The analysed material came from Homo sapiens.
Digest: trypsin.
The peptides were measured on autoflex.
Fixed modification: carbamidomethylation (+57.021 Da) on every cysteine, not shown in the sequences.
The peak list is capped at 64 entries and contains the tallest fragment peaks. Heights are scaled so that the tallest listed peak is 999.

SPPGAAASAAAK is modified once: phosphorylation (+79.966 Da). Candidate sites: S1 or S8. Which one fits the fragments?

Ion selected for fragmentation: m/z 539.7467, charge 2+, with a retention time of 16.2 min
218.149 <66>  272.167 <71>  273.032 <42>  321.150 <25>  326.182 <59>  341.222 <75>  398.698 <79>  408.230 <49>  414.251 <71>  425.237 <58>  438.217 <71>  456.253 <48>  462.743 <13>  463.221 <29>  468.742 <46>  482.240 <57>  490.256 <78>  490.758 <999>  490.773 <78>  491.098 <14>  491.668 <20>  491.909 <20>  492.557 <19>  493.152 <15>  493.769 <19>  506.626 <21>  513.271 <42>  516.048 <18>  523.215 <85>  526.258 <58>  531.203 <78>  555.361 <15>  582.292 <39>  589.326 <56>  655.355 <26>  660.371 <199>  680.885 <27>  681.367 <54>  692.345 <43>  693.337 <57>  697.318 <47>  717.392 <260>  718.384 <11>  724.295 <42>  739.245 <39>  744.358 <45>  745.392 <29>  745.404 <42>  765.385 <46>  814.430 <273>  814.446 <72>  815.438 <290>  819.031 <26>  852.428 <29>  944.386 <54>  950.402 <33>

The position is S1, as in S[+79.9663]PPGAAASAAAK. Fits S1, not S8: y8 at 660.371, y9 at 717.392 and y10 at 814.446.

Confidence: firm
Peak identities: y2 = 218.149, y11^2 = 456.253, y8 = 660.371, b9-H3PO4 = 692.345, y9 = 717.392, y10 = 814.446